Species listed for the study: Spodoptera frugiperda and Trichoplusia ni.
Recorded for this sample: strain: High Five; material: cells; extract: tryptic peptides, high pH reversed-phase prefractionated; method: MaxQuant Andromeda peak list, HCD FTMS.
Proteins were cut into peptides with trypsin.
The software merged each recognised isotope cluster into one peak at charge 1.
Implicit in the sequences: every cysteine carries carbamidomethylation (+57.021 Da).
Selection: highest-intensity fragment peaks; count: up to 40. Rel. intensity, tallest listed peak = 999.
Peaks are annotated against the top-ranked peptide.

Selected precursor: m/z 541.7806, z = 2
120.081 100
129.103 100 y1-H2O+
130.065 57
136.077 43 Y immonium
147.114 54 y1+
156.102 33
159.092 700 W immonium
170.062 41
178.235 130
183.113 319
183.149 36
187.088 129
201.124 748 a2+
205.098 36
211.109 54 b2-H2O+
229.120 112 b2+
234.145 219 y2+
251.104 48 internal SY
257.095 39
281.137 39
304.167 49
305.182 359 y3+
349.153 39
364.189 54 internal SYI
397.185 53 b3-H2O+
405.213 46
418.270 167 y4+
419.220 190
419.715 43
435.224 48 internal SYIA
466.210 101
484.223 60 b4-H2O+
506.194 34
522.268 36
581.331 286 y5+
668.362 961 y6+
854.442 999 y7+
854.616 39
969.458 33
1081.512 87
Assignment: EVWSYIASK
Match confidence: 99%
Mods: none; Theoretical neutral mass: 1081.5444 Da; Intensity explained: 75%; Protein match: U3 small nucleolar RNA-associated protein 6 homolog (LOC113497239, A0A7E5VWM0); Position in protein: 256-264; Residues the ladder does not order: E1-V2